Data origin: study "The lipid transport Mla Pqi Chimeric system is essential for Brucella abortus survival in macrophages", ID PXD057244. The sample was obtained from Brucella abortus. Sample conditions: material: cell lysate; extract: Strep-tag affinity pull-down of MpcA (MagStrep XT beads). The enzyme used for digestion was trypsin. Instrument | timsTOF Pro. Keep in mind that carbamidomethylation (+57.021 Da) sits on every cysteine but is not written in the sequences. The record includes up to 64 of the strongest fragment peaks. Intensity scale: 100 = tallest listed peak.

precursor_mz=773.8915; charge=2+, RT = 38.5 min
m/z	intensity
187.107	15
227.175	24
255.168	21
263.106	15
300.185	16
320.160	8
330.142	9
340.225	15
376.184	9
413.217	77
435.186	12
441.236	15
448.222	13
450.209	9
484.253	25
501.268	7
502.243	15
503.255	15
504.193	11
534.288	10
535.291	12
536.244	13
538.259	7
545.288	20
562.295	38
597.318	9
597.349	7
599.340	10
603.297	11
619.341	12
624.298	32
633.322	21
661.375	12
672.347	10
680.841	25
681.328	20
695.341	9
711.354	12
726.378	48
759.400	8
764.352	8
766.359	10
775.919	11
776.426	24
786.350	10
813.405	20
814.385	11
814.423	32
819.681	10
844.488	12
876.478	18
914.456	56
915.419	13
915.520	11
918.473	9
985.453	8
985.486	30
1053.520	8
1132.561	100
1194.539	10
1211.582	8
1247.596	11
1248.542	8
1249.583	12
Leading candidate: SVIDFATSELAHEK [high]
Chemical formula: C68H107N17O24
Backbone bonds with an ion: 9 of 13
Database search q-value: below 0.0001
Organism: Brucella abortus
Order not shown by the fragments: S1-V2, E9-L10, H12-K14
Fragment annotation: 1132.56 (y10) | 413.22 (y3) | 914.46 (y8) | 726.38 (y6) | 562.30 (b5) | 624.30 (y11++) | 985.49 (y9) | 484.25 (y4) | 680.84 (y12++) | 633.32 (b6) | 813.41 (y7) | 187.11 (b2) | 435.19 (internal DFAT) | 1247.60 (y11) | 534.29 (a5) | 376.18 (internal IDF) | 320.16 (internal FAT)